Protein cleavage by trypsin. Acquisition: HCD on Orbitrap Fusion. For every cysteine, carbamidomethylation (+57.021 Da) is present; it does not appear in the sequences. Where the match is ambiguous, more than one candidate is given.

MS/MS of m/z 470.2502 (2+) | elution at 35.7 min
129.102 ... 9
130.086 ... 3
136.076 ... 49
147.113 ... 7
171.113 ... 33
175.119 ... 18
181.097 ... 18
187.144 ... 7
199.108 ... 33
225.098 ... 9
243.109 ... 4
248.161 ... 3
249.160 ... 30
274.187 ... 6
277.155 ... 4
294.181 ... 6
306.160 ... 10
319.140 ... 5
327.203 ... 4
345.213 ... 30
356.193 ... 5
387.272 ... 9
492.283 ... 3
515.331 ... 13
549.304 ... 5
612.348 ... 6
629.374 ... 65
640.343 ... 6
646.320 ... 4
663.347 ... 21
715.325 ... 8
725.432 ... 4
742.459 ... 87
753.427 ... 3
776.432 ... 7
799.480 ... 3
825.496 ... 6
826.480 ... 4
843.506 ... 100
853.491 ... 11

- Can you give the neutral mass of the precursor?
  Result 938.486 Da; calc: (m/z − 1.00728) × 2.

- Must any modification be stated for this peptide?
  None.

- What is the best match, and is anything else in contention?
  YLNGFPTK, 0.99

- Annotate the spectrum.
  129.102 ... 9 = y1-H2O+
130.086 ... 3 = y1-NH3+
136.076 ... 49 = imm Y
147.113 ... 7 = y1+
171.113 ... 33 = n/a
175.119 ... 18 = n/a
181.097 ... 18 = n/a
187.144 ... 7 = n/a
199.108 ... 33 = n/a
225.098 ... 9 = n/a
243.109 ... 4 = n/a
248.161 ... 3 = y2+
249.160 ... 30 = a2+
274.187 ... 6 = n/a
277.155 ... 4 = b2+
294.181 ... 6 = n/a
306.160 ... 10 = n/a
319.140 ... 5 = int. NGF
327.203 ... 4 = y3-H2O+
345.213 ... 30 = y3+
356.193 ... 5 = n/a
387.272 ... 9 = n/a
492.283 ... 3 = y4+
515.331 ... 13 = n/a
549.304 ... 5 = y5+
612.348 ... 6 = n/a
629.374 ... 65 = n/a
640.343 ... 6 = n/a
646.320 ... 4 = y6-NH3+
663.347 ... 21 = y6+
715.325 ... 8 = n/a
725.432 ... 4 = n/a
742.459 ... 87 = n/a
753.427 ... 3 = n/a
776.432 ... 7 = y7+
799.480 ... 3 = n/a
825.496 ... 6 = n/a
826.480 ... 4 = n/a
843.506 ... 100 = n/a
853.491 ... 11 = n/a
Probable second peptide in the scan: PTINQLVR, charge 2, m/z 470.78; its peaks: 175.119 (y1+), 199.108 (b2+), 274.187 (y2+), 387.272 (y3+), 515.331 (y4+), 629.374 (y5+), 742.459 (y6+), 843.506 (y7+)